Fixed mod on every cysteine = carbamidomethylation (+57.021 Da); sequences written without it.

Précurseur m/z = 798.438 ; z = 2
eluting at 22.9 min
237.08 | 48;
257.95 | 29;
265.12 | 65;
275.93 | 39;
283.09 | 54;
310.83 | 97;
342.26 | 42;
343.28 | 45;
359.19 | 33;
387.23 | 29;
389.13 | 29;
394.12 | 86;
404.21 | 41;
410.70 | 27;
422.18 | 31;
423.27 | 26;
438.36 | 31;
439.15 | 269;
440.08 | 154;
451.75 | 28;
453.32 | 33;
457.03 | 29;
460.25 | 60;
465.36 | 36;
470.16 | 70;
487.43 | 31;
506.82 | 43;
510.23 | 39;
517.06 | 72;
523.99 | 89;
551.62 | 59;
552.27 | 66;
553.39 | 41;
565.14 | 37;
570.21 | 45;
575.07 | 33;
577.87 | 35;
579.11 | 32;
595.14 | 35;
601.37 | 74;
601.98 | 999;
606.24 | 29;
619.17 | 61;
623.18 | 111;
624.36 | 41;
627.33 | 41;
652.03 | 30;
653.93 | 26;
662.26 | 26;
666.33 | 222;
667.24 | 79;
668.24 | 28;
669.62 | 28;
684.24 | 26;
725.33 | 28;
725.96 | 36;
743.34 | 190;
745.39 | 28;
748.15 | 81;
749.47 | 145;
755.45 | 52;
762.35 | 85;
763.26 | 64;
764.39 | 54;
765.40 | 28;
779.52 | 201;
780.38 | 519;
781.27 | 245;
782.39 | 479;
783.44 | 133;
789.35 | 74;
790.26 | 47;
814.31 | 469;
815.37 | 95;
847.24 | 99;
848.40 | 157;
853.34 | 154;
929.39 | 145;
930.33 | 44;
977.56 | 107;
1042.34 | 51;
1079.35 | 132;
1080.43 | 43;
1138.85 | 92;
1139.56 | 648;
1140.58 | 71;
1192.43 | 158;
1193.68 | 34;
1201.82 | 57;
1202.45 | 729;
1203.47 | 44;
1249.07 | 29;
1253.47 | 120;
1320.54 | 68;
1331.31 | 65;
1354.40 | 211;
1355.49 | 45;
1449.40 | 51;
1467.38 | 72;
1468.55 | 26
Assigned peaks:
m/z 275.93: y2 +EK
m/z 404.21: y3 +Q
m/z 517.06: y4 +I
m/z 743.34: y6 +PE
m/z 814.31: y7 +A
m/z 929.39: y8 +D
m/z 1042.34: y9 +I
m/z 1139.56: y10 +P
m/z 1253.47: y11 +N
m/z 1354.40: y12 +T
m/z 343.28: b3 +KIT
m/z 457.03: b4 +N
m/z 782.39: b7 +PID
m/z 853.34: b8 +A
m/z 1079.35: b10 +PE
m/z 1192.43: b11 +I
m/z 1320.54: b12 +Q
m/z 257.95: y2-H2O
m/z 439.15: b4-H2O
m/z 783.44: b7 iso1
m/z 815.37: y7 iso1
m/z 930.33: y8 iso1
m/z 1080.43: b10 iso1
m/z 1140.58: y10 iso1
m/z 1355.49: y12 iso1
Call: KITNPIDAPEIQEK
Certainty: 99%
Modifications: none | Molecular formula: C70H118N18O24 | Monoisotopic mass: 1594.8566 Da | Backbone bonds with an ion: 10 of 13 | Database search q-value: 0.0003 | From protein: RNA polymerase sigma factor SigA (sigA, B2UM02) | Measured neutral mass: 1594.861 Da | Residues the ladder does not order: K1-I2, P9-E10, E13-K14

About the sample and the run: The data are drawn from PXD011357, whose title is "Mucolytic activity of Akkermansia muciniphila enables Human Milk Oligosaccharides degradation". The origin of the sample is Akkermansia muciniphila ATCC BAA-835. Experimental condition: strain: Muc T (ATCC BAA-835); material: cells; genotype: wild type; medium: basal medium with 0.5% purified mucin; time: 15 h. The protease here was trypsin. The instrument was LTQ Orbitrap, and the fragmentation method was CID. Low-resolution MS/MS; allow 0.5 m/z on fragment masses.